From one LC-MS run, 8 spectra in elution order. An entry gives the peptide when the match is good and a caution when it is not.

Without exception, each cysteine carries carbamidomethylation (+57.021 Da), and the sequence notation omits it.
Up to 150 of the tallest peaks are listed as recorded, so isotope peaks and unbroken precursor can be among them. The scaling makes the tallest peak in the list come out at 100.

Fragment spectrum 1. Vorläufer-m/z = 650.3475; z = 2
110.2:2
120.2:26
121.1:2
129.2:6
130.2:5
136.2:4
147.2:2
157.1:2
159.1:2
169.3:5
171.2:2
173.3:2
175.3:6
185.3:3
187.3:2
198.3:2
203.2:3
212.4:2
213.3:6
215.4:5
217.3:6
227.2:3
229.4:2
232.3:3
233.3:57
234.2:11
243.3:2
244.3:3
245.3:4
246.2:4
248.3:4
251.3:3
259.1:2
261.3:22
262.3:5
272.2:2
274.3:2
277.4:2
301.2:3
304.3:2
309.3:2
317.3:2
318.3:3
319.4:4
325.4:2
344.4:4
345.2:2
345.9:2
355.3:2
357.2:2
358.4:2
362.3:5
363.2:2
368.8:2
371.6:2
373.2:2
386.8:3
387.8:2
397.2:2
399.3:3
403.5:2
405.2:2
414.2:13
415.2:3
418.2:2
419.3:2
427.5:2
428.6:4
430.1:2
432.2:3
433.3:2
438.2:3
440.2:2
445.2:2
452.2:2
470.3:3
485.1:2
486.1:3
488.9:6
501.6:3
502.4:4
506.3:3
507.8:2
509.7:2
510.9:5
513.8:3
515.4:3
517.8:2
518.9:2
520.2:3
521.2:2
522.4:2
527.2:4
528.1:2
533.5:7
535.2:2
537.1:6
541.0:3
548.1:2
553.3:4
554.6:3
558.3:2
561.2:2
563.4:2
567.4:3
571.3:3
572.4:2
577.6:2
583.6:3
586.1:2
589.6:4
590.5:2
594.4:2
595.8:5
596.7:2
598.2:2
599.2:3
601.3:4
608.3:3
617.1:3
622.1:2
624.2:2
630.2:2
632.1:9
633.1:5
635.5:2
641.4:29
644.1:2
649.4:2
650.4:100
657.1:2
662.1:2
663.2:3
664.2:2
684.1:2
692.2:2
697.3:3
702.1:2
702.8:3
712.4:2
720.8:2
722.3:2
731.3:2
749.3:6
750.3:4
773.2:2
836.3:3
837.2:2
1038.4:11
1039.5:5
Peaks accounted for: y1+ +K 147.2; y2+ +T 248.3; y5+ +TIA 533.5; y7+ +SE 749.3; y10+ +TTS 1038.4; b2+ +FI 261.3; b3+ +T 362.3; y1-H2O+ 129.2; y4-H2O+ 414.2; y10-H2O++ 510.9; b2-H2O+ 243.3; a2+ 233.3; y4-H2O+ isotope 415.2; y7+ isotope 750.3; y10+ isotope 1039.5
Proposed peptide: FITTSSETIATK as its M+1 isotope [99%]
Theoretical neutral mass: 1297.6765 Da
Neutral mass: 1298.680 Da (M+1 peak)
Residues whose order the peaks leave open: F1-I2, T4-S5, S6-E7, T8-A10

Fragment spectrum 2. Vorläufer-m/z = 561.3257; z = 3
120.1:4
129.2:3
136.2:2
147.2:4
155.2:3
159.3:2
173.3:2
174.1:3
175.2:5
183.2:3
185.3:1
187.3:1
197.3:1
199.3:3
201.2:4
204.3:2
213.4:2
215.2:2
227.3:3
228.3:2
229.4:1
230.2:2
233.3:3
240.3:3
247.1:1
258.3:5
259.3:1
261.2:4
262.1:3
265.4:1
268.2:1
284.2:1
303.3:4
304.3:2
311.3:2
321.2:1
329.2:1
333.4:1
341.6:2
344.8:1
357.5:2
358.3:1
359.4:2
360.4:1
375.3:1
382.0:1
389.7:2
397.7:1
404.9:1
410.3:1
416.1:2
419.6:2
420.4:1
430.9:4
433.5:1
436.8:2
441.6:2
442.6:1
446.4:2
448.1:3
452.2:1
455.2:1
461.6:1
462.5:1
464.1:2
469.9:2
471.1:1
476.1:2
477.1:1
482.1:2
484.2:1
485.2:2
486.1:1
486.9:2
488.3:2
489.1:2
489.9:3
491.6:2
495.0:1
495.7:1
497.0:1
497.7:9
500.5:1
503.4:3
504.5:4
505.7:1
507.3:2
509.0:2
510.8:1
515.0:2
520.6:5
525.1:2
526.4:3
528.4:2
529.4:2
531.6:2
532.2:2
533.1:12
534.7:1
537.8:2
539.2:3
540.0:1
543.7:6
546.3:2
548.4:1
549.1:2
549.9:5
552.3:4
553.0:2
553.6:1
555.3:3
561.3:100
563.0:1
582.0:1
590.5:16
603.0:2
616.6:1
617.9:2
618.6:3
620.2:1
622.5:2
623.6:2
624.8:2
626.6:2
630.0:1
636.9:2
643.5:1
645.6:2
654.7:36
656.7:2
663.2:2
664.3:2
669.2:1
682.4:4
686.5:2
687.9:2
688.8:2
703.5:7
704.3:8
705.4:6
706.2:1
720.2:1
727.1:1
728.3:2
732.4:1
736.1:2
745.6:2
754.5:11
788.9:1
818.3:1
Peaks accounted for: y6+ 682.4; y9++ +LLR 533.1; y10++ +N(+0.98) 590.5; y12++ +VQ 704.3; b5+ 503.4; a2+ 147.2; y13-H2O+++ or y13-NH3+++ 497.7; y11++ or b12++ 654.7; y13++ or b14++ 754.5
Proposed peptide: SSTVQN(+0.98)LLRPPIISR [95%]
Theoretical neutral mass: 1680.9523 Da
Error: +1.8 ppm
Neutral mass: 1680.955 Da
Residues whose order the peaks leave open: S1-T3, V4-Q5, L7-R9, P10-R15

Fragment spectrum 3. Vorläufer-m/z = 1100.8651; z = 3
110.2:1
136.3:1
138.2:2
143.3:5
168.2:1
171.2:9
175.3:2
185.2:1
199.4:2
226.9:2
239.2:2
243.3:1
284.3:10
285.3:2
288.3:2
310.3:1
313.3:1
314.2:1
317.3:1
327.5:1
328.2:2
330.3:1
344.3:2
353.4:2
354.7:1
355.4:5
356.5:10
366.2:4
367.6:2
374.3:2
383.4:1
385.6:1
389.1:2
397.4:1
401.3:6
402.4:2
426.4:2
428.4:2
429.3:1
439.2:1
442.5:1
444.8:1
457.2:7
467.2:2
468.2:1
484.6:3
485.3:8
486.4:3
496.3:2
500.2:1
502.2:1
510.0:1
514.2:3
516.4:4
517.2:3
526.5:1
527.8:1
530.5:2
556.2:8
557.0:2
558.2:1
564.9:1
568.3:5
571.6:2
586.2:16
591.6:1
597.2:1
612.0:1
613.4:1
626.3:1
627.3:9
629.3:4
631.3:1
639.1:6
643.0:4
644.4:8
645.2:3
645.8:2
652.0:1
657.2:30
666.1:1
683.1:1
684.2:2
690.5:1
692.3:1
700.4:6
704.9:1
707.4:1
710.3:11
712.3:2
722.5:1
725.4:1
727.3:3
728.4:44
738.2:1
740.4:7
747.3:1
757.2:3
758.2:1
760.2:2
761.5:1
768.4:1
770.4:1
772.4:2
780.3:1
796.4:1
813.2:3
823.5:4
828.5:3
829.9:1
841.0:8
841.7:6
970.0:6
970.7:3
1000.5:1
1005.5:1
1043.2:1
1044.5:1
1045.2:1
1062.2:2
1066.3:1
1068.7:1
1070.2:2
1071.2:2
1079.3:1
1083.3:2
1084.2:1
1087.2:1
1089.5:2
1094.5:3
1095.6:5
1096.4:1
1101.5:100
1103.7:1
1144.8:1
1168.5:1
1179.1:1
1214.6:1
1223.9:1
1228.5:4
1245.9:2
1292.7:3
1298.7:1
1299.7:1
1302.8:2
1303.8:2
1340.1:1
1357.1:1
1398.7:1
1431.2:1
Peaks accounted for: y1+ +R 175.3; y2+ +I 288.3; y3+ +I 401.3; y4+ +D 516.4; y5+ +Q 644.4; y10+ 1144.8; y12+ +GT 1302.8; b2+ +AV 171.2; b3+ +L 284.3; b4+ +A 355.4; b5+ +S 442.5; y5-NH3+ 627.3; y6-NH3+ 740.4; a2+ 143.3; imm. H 110.2; y3+ isotope 402.4; y5+ isotope 645.2
Proposed peptide: AVLASM(+15.99)DNENMHTPDIGGQGTTSQAIQDIIR as its M+1 isotope [70%]; or AVLASM(+15.99)DNEN(+0.98)MHTPDIGGQGTTSQAIQDIIR [10%]; or AVLASM(+15.99)DN(+0.98)ENMHTPDIGGQGTTSQAIQDIIR [5%]
Neutral mass: 3299.573 Da (M+1 peak)

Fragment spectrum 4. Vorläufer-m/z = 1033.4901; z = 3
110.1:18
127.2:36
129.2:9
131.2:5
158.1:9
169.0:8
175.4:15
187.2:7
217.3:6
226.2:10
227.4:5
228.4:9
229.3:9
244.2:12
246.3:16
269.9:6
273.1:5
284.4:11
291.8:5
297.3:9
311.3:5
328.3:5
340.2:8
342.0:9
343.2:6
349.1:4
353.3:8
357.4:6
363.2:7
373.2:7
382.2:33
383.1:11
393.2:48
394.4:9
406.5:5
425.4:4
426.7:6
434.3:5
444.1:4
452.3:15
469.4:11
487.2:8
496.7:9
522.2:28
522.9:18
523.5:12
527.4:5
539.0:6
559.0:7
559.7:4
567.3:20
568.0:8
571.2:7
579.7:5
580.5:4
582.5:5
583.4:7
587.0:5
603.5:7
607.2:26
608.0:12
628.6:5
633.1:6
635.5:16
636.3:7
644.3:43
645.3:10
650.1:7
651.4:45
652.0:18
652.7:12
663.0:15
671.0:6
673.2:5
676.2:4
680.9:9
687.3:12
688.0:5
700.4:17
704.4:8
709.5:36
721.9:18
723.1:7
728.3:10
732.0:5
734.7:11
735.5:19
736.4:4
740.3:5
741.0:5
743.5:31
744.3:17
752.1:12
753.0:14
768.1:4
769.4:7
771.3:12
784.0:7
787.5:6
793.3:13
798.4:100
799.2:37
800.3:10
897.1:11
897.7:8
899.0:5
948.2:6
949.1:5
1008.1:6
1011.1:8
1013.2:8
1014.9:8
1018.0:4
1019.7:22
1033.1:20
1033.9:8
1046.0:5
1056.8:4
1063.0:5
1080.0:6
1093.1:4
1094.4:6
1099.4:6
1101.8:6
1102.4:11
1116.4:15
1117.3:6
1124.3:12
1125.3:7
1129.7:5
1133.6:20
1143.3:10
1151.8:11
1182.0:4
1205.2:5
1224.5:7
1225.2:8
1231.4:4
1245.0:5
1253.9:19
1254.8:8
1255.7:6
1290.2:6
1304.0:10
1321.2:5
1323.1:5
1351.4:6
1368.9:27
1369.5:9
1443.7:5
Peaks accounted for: y2+ +AR 246.3; y3+ +F 393.2; y4+ +E 522.2; y5+ +E 651.4; y6+ +F 798.4; y11+ 1368.9; y19++ 1133.6; b3+ +LMH 382.2; b5+ +PQ 607.2; b6+ +P 704.4; b9++ +EDP 523.5; b10+ +A 1116.4; b11++ +K(+43.01) 644.3; y1-NH3+ 158.1; b6-NH3+ 687.3; b13-H2O++ 743.5; a2+ 217.3; imm. H 110.1; b3+ isotope 383.1; y3+ isotope 394.4; y6+ isotope 799.2; b10+ isotope 1117.3
Proposed peptide: LMHPQPEDPAK(+43.01)ESVQDENLVFEEFAR [90%]
Theoretical neutral mass: 3097.4451 Da
Error: +1.1 ppm
Neutral mass: 3097.448 Da
Residues whose order the peaks leave open: L1-H3, P4-Q5, D8-P9, E12-Q15, D16-V20, A25-R26

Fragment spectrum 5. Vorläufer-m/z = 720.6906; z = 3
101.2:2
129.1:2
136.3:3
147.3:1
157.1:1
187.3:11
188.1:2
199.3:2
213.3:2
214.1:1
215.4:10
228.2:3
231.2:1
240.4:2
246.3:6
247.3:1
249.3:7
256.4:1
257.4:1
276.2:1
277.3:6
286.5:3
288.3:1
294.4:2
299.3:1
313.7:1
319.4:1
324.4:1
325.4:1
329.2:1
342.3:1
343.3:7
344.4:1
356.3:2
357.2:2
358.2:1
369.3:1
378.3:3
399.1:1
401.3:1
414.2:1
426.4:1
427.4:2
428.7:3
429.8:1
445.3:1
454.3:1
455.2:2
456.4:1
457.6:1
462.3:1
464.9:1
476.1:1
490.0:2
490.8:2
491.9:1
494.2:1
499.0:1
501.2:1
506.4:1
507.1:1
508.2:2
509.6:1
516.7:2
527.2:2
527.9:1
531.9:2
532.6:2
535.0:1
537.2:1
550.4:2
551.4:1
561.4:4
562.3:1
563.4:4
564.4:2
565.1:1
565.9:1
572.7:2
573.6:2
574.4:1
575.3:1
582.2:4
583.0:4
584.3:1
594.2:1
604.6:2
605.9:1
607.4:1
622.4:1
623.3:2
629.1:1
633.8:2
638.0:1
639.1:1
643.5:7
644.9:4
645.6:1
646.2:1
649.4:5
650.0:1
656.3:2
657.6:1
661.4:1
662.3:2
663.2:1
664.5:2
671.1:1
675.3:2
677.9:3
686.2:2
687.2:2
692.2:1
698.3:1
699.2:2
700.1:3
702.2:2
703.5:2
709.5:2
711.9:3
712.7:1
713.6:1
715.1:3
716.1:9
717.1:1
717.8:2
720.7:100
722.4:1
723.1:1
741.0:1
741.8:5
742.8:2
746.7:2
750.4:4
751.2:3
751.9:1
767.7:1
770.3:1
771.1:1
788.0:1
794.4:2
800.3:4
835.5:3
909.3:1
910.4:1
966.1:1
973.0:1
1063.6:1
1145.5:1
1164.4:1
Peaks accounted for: y2+ +AR 246.3; y12++ 750.4; y13++ +V 800.3; y15++ +FA 909.3; y16+++ +Q 649.4; b3+ +DVQ 343.3; b5+ +FA 561.4; b10++ 565.1; b11++ +Q 629.1; a2+ 187.3; b5+ isotope 562.3
Proposed peptide: DVQFAVQQVLQEEHFDAR as its M+1 isotope [90%]
Theoretical neutral mass: 2158.0443 Da
Neutral mass: 2159.050 Da (M+1 peak)
Residues whose order the peaks leave open: D1-V2, F4-A5, Q7-L10, E12-D16, A17-R18

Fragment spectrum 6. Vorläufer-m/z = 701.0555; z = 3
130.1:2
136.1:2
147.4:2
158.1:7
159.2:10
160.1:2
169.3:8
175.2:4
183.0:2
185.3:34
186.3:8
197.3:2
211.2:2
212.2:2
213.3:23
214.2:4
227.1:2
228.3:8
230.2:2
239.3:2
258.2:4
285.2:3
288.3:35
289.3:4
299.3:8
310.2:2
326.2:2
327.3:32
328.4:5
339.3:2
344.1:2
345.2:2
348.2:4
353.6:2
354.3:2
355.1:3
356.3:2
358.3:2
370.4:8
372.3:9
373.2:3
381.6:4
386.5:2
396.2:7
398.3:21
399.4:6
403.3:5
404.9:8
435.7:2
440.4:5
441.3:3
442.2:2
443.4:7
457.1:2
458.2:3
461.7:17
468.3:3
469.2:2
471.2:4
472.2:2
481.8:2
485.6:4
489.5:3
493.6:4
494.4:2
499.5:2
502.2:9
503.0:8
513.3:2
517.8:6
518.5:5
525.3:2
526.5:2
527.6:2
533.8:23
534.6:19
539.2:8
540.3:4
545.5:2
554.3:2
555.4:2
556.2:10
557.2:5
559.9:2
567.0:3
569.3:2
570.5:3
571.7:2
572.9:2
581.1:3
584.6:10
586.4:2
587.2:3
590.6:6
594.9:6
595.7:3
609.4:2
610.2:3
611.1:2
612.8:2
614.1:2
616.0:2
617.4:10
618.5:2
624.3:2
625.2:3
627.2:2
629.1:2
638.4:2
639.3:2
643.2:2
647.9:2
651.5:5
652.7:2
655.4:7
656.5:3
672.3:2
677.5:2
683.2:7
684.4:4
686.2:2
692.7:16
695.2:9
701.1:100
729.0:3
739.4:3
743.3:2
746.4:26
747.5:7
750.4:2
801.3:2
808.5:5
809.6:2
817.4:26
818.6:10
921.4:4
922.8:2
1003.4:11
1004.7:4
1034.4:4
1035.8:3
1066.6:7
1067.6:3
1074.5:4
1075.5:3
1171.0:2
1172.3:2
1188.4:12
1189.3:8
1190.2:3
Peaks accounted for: none made
Proposed peptide: unidentified
Neutral mass: 2100.145 Da

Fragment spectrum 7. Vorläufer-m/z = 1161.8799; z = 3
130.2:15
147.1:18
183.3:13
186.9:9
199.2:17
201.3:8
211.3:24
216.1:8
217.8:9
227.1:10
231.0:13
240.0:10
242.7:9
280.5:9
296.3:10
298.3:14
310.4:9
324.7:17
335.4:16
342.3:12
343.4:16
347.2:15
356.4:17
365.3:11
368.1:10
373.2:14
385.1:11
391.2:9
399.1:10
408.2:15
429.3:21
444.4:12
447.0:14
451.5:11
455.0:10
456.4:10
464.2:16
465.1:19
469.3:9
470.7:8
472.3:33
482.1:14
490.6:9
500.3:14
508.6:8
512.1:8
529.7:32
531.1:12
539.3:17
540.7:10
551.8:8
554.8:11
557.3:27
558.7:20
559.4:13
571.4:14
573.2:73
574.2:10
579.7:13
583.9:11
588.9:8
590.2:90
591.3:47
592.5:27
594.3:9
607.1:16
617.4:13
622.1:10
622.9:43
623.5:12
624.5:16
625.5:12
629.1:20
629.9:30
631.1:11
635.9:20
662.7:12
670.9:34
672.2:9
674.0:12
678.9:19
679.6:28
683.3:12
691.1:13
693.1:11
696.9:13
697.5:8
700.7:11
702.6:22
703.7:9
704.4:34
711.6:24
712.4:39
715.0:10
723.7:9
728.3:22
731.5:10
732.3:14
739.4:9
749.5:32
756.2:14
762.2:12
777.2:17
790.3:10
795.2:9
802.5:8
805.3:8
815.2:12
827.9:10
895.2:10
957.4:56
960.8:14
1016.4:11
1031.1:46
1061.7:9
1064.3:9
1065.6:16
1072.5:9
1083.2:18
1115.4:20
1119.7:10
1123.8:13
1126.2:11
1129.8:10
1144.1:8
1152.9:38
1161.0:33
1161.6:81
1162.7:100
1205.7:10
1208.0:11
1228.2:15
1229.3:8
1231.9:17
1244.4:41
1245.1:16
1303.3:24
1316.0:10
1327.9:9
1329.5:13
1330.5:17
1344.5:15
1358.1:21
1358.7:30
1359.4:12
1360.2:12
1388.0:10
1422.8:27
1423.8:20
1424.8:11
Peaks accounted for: y1+ +K 147.1; y5+ 594.3; y12+ 1422.8; b4+ 472.3; b11++ 573.2; b12+ +V 1244.4; b12++ 622.9; b13++ +L 679.6; b18++ 957.4; b19++ +F 1031.1; b21++ +PE 1144.1; b24++ +IET 1316.0; y12+ isotope 1423.8
Proposed peptide: SDLRPGSTMEAVLPIMSQFPEIETCVECSAK as its M+1 isotope [60%]
Neutral mass: 3482.618 Da (M+1 peak)

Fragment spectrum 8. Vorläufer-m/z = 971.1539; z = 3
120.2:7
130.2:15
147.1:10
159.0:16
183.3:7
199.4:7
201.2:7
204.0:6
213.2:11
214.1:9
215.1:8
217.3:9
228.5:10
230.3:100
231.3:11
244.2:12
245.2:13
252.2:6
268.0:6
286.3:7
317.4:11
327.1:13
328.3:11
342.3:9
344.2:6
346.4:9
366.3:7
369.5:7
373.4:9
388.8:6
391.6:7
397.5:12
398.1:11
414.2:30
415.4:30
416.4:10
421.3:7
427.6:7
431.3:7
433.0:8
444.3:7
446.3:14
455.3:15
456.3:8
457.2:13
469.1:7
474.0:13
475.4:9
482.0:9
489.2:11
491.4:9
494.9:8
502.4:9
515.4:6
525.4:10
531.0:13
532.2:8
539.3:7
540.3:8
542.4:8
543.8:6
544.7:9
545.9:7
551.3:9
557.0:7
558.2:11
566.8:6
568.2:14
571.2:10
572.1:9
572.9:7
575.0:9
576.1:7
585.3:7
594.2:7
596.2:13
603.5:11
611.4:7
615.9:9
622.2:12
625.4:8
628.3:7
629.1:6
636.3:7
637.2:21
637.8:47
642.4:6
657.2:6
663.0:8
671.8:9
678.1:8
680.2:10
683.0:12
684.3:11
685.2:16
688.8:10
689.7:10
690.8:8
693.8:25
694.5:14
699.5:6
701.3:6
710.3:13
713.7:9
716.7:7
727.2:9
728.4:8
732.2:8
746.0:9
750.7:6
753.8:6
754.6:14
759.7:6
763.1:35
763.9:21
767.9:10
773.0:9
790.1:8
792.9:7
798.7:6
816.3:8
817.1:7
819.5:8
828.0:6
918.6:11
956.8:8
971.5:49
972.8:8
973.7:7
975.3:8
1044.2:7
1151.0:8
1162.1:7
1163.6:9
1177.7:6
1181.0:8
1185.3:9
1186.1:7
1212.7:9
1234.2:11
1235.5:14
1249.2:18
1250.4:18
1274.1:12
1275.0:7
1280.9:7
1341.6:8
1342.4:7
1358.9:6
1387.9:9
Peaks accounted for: y1+ +K 147.1; y4+ +GLE 446.3; y13++ 763.1; y23++ 1249.2; b3+ +DGI 286.3; b11++ 531.0; b13++ +VN(+0.98) 637.8; b14+ +I 1387.9; b16++ +PF 816.3; y5-NH3+ 558.2; b6-H2O+ 551.3; imm. F 120.2
Proposed peptide: DGIEPGHIPGSVN(+0.98)IPFTEFLTNEGLEK [55%]; or DGIEPGHIPGSVNIPFTEFLTN(+0.98)EGLEK [15%]
Too few site-determining ions to place the modification firmly.
Neutral mass: 2910.440 Da

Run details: Sample origin: Mus musculus. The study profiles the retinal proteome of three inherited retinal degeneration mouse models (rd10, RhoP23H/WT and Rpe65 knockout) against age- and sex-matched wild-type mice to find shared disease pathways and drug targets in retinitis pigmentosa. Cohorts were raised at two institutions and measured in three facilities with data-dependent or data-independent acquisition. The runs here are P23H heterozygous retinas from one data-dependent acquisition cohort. Retinas lysed in 8 M urea buffer with sonication, FASP digestion (DTT/iodoacetamide, trypsin), C18 desalting; label-free LC-MS/MS on Orbitrap Fusion Lumos in data-dependent acquisition mode, MaxQuant/MaxLFQ quantification. The sample: material: retina; genotype: RhoP23H/WT heterozygous; health: retinitis pigmentosa model (autosomal dominant). Digestion of the proteins employed trypsin. How were the spectra acquired? On Orbitrap Fusion Lumos, using HCD. Expect fragment mass errors of up to 0.5 m/z.